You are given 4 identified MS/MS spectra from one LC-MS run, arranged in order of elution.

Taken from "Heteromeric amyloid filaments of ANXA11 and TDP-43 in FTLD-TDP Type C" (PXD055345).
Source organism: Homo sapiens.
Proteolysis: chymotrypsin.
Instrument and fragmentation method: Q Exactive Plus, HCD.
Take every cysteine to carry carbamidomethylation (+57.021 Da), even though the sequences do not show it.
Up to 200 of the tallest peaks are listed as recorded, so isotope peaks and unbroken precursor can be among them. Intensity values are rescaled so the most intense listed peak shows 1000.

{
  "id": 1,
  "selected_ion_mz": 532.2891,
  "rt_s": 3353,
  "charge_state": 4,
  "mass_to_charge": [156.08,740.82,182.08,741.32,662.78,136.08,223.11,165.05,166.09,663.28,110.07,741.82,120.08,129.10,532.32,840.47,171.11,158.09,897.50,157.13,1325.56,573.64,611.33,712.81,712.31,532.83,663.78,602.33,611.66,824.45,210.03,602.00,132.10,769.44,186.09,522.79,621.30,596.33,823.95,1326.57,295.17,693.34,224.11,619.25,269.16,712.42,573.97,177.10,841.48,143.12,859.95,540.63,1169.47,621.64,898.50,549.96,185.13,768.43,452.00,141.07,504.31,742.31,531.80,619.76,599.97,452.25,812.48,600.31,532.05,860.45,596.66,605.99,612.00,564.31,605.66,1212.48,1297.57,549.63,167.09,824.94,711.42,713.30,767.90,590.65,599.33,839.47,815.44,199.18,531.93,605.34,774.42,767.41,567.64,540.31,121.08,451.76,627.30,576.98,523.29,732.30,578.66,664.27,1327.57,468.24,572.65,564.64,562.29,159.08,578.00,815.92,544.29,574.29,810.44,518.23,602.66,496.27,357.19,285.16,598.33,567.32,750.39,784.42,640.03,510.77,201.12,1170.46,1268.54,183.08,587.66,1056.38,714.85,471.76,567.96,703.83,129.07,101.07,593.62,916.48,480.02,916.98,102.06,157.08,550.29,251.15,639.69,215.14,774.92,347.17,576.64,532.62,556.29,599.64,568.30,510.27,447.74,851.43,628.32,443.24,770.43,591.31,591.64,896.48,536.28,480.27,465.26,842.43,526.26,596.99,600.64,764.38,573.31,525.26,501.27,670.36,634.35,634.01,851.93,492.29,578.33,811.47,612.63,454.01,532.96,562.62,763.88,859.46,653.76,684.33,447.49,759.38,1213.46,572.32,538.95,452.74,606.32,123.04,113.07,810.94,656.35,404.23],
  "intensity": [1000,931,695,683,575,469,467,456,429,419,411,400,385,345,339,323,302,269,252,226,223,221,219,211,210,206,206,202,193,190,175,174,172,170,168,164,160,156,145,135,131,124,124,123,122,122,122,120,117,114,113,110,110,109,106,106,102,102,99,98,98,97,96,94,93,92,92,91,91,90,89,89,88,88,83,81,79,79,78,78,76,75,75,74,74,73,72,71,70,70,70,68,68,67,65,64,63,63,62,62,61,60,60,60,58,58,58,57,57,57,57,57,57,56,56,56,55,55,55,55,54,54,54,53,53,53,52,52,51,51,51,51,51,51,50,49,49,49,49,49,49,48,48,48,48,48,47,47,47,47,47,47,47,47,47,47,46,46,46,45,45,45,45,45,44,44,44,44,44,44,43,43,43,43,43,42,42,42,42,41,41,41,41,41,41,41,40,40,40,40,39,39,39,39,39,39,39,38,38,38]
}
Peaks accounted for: 182.08 (y_1 +Y) | 295.17 (y_2 +I) | 186.09 (b_2 +NA) | 285.16 (b_3 +V) | 556.29 (b_5 +DR) | 693.34 (b_6 +H) | 347.17 (b_6²⁺) | 468.24 (b_8²⁺ +IE) | 525.26 (b_9²⁺ +N) | 767.90 (b_14²⁺) | 549.96 (b_15³⁺ +I) | 859.95 (b_16²⁺ +A) | 573.64 (b_16³⁺) | 916.48 (b_17²⁺ +I) | 611.33 (b_17³⁺) | 759.38 (b_14-NH3²⁺) | 815.92 (b_15-NH3²⁺) | 851.43 (b_16-NH3²⁺) | 158.09 (a_2) | 357.19 (int(NGKG)) | 102.06 (imm. E) | 110.07 (imm. H) | 136.08 (imm. Y) | 183.08 (y_1 isotope) | 550.29 (b_15³⁺ isotope) | 573.97 (b_16³⁺ isotope) | 611.66 (b_17³⁺ isotope) | 612.00 (b_17³⁺ 2nd isotope) | 851.93 (b_16-NH3²⁺ isotope) | 860.45 (b_16²⁺ isotope) | 916.98 (b_17²⁺ isotope)
Call: NAVDRHIENGKGDKIAIIY (0.99)
Molecular formula: C93H152N28O29; Mass error: -0.3 ppm; Bonds covered: 11 of 18; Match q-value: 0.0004; Precursor neutral mass: 2125.127 Da; Stretches of unproven order: N1-A2, D4-R5, I7-E8, G10-K14

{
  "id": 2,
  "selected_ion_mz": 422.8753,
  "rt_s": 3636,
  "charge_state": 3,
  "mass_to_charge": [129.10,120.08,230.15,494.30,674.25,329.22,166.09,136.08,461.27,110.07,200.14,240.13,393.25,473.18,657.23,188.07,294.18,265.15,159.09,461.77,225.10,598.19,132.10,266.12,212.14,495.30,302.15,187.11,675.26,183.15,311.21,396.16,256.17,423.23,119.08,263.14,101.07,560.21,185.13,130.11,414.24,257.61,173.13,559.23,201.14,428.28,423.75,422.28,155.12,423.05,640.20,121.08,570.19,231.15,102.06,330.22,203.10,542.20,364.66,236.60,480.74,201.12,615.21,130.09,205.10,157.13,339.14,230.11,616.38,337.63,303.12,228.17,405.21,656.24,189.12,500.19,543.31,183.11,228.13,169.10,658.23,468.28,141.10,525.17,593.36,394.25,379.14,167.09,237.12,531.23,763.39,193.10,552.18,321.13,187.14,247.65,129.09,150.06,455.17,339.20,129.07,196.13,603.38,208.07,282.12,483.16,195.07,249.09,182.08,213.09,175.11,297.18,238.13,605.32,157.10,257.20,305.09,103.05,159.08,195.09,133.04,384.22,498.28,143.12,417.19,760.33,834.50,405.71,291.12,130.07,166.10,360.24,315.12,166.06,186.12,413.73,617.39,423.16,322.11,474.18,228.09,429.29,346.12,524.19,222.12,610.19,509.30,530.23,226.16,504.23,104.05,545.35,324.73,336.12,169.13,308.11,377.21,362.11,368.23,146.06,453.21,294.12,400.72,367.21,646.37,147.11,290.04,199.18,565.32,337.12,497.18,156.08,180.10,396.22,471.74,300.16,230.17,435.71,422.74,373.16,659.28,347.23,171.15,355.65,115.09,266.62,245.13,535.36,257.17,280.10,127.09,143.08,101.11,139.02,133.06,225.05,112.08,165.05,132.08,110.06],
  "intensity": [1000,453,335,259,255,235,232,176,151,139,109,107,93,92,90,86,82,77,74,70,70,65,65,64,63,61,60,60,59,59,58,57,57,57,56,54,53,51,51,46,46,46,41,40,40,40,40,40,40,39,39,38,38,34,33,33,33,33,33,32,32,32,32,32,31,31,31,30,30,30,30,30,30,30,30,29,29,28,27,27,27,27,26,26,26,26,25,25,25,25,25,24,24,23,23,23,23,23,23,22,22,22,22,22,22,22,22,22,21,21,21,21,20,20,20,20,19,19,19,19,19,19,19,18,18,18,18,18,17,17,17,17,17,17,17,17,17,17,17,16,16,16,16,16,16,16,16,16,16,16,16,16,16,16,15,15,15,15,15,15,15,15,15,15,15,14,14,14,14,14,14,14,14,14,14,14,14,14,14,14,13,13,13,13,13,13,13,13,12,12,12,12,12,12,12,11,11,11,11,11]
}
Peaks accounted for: 166.09 (y_1 +F) | 265.15 (y_2 +V) | 393.25 (y_3 +K) | 494.30 (y_4 +T) | 247.65 (y_4²⁺) | 593.36 (y_5 +V) | 297.18 (y_5²⁺) | 339.14 (b_3 +NSH) | 396.16 (b_4 +G) | 559.23 (b_5 +Y) | 674.25 (b_6 +D) | 337.63 (b_6²⁺) | 321.13 (b_3-H2O) | 322.11 (b_3-NH3) | 379.14 (b_4-NH3) | 542.20 (b_5-NH3) | 656.24 (b_6-H2O) | 657.23 (b_6-NH3) | 531.23 (a_5) | 282.12 (int(SHG)) | 311.21 (int(VTK-H2O)) | 329.22 (int(VTK)) | 336.12 (int(GYD)) | 428.28 (int(VTKV)) | 473.18 (int(HGYD)) | 101.11 (imm. K) | 110.07 (imm. H) | 120.08 (imm. F) | 136.08 (imm. Y) | 121.08 (imm. F isotope) | 167.09 (y_1 isotope) | 330.22 (int(VTK) isotope) | 394.25 (y_3 isotope) | 429.29 (int(VTKV) isotope) | 474.18 (int(HGYD) isotope) | 495.30 (y_4 isotope) | 658.23 (b_6-NH3 isotope) | 675.26 (b_6 isotope)
Call: NSHGYDVTKVF (0.99)
Molecular formula: C57H83N15O18; Mass error: +0.0 ppm; Bonds covered: 8 of 10; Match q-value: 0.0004; Precursor neutral mass: 1265.604 Da; Stretches of unproven order: N1-H3

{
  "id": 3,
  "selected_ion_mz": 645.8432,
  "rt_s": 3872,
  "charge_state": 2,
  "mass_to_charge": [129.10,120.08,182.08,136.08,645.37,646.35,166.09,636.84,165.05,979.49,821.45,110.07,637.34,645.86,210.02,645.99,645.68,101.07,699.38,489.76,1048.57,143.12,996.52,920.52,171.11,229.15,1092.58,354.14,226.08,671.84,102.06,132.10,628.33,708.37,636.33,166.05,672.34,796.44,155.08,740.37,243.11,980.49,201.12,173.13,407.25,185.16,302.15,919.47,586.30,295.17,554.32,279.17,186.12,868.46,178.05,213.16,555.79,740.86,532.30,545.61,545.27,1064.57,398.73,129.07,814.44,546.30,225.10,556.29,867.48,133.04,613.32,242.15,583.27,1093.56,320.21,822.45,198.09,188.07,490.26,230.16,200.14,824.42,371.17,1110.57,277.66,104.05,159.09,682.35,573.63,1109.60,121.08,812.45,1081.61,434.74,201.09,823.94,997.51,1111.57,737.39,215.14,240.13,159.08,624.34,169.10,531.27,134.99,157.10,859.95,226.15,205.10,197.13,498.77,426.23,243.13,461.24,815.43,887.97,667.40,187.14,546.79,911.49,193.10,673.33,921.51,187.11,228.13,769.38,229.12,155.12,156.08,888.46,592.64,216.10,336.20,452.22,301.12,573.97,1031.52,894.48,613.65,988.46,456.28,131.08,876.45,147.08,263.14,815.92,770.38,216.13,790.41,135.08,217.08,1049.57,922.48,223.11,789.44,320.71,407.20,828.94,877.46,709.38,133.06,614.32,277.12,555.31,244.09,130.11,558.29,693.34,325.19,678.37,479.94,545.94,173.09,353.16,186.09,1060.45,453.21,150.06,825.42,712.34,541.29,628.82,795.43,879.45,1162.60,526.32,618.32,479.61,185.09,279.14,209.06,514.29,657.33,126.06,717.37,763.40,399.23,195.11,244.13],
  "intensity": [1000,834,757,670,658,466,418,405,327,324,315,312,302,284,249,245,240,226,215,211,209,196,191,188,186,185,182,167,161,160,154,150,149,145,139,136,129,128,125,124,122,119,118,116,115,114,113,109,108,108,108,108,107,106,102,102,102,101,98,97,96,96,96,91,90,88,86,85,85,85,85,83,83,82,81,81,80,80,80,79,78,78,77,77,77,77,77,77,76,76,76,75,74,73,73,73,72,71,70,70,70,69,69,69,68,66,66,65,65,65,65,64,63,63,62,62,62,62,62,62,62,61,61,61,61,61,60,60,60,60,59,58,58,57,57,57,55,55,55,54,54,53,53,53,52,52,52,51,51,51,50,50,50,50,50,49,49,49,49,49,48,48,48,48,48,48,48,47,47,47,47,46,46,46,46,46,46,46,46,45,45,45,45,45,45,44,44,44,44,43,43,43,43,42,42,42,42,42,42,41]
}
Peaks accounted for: 182.08 (y_1 +Y) | 295.17 (y_2 +L) | 708.37 (y_6) | 821.45 (y_7 +L) | 920.52 (y_8 +V) | 1048.57 (y_9 +Q) | 243.11 (b_2 +QN) | 371.17 (b_3 +Q) | 868.46 (b_7) | 434.74 (b_7²⁺) | 996.52 (b_9 +AG) | 498.77 (b_9²⁺) | 1109.60 (b_10 +L) | 555.31 (b_10²⁺) | 225.10 (b_2-H2O) | 226.08 (b_2-NH3) | 353.16 (b_3-H2O) | 354.14 (b_3-NH3) | 452.22 (b_4-H2O) | 453.21 (b_4-NH3) | 426.23 (b_7-NH3²⁺) | 922.48 (b_8-NH3) | 461.24 (b_8-H2O²⁺) | 979.49 (b_9-NH3) | 489.76 (b_9-H2O²⁺) | 1092.58 (b_10-NH3) | 546.30 (b_10-H2O²⁺) | 546.79 (b_10-NH3²⁺) | 101.07 (a_1) | 1081.61 (a_10) | 636.84 (prec-H2O²⁺) | 242.15 (int(AGL)) | 102.06 (imm. E) | 136.08 (imm. Y) | 490.26 (b_9-H2O²⁺ isotope) | 637.34 (prec-H2O²⁺ isotope) | 709.38 (y_6 isotope) | 980.49 (b_9-NH3 isotope) | 1049.57 (y_9 isotope)
Call: QNQVLREAGLY (0.99)
Molecular formula: C56H91N17O18; Mass error: -0.7 ppm; Bonds covered: 7 of 10; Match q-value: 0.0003; Precursor neutral mass: 1289.672 Da; Stretches of unproven order: Q1-N2, R6-E7, A8-G9

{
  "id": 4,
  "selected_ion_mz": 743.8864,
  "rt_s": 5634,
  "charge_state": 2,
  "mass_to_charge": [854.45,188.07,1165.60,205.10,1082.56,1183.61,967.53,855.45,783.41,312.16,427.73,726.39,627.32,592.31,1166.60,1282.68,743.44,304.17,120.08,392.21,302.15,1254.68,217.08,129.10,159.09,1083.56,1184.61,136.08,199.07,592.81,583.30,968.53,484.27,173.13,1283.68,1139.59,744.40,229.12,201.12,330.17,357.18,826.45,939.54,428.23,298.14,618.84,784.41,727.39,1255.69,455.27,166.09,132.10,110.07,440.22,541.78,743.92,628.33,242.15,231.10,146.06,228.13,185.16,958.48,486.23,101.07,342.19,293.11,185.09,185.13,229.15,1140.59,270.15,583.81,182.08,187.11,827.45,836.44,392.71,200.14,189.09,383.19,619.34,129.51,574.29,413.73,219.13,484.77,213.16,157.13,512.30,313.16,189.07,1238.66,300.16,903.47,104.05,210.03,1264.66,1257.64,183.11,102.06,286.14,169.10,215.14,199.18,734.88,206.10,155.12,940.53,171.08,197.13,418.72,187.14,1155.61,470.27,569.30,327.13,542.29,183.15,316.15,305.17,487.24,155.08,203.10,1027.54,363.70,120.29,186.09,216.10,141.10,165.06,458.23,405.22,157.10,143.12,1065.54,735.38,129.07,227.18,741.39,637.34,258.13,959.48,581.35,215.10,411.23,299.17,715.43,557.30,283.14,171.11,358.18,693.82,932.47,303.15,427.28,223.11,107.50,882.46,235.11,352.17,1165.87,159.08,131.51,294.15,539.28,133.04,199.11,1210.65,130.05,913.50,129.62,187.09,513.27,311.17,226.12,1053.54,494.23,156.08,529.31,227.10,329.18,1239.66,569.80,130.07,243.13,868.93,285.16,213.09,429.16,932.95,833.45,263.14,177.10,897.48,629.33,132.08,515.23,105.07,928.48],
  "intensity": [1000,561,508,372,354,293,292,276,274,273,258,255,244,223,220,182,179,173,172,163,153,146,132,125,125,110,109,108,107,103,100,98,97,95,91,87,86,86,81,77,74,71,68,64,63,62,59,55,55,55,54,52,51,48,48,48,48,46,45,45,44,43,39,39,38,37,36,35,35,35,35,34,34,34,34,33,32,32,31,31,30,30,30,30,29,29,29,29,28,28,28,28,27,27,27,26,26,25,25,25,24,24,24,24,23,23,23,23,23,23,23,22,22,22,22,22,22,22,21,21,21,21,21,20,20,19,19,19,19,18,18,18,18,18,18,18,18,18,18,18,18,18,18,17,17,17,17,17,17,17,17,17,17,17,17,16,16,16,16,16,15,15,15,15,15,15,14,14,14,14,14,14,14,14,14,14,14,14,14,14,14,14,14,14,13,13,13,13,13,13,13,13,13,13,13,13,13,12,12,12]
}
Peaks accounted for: 205.10 (y_1 +W) | 304.17 (y_2 +V) | 405.22 (y_3 +T) | 342.19 (b_3 +RGQ) | 455.27 (b_4 +L) | 512.30 (b_5 +G) | 627.32 (b_6 +D) | 726.39 (b_7 +V) | 363.70 (b_7²⁺) | 783.41 (b_8 +G) | 392.21 (b_8²⁺) | 854.45 (b_9 +A) | 427.73 (b_9²⁺) | 967.53 (b_10 +L) | 484.27 (b_10²⁺) | 1082.56 (b_11 +D) | 541.78 (b_11²⁺) | 1183.61 (b_12 +T) | 592.31 (b_12²⁺) | 1282.68 (b_13 +V) | 187.09 (y_1-H2O) | 836.44 (b_9-H2O) | 418.72 (b_9-H2O²⁺) | 1065.54 (b_11-NH3) | 1165.60 (b_12-H2O) | 583.30 (b_12-H2O²⁺) | 1264.66 (b_13-H2O) | 427.28 (a_4) | 826.45 (a_9) | 939.54 (a_10) | 1155.61 (a_12) | 1254.68 (a_13) | 734.88 (prec-H2O²⁺) | 129.07 (int(GA)) | 129.10 (int(VG-CO)) | 143.12 (int(LG-CO)) | 157.10 (int(VG)) | 157.13 (int(AL-CO)) | 171.11 (int(LG)) | 173.13 (int(TV-CO)) | 183.11 (int(TV-H2O)) | 185.13 (int(AL)) | 186.09 (int(GQ)) | 187.11 (int(DV-CO)) | 189.09 (int(DT-CO)) | 199.07 (int(DT-H2O)) | 201.12 (int(TV)) | 215.10 (int(DV)) | 217.08 (int(DT)) | 228.13 (int(VGA)) | 229.12 (int(LD)) | 242.15 (int(QL)) | 286.14 (int(LGD)) | 298.14 (int(DTV-H2O)) | 299.17 (int(GQL)) | 300.16 (int(ALD)) | 312.16 (int(LDT-H2O)) | 316.15 (int(DTV)) | 330.17 (int(LDT)) | 357.18 (int(GALD)) | 101.07 (imm. Q) | 159.09 (imm. W) | 206.10 (y_1 isotope) | 305.17 (y_2 isotope) | 313.16 (int(LDT-H2O) isotope) | 358.18 (int(GALD) isotope) | 392.71 (b_8²⁺ isotope) | 428.23 (b_9²⁺ isotope) | 484.77 (b_10²⁺ isotope) | 542.29 (b_11²⁺ isotope) | 583.81 (b_12-H2O²⁺ isotope) | 592.81 (b_12²⁺ isotope) | 628.33 (b_6 isotope) | 629.33 (b_6 2nd isotope) | 727.39 (b_7 isotope) | 735.38 (prec-H2O²⁺ isotope) | 784.41 (b_8 isotope) | 827.45 (a_9 isotope) | 855.45 (b_9 isotope) | 968.53 (b_10 isotope) | 1083.56 (b_11 isotope) | 1166.60 (b_12-H2O isotope) | 1184.61 (b_12 isotope) | 1255.69 (a_13 isotope) | 1283.68 (b_13 isotope)
Call: RGQLGDVGALDTVW (0.99)
Molecular formula: C65H103N19O21; Mass error: +0.4 ppm; Bonds covered: 11 of 13; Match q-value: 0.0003; Precursor neutral mass: 1485.758 Da; Stretches of unproven order: R1-Q3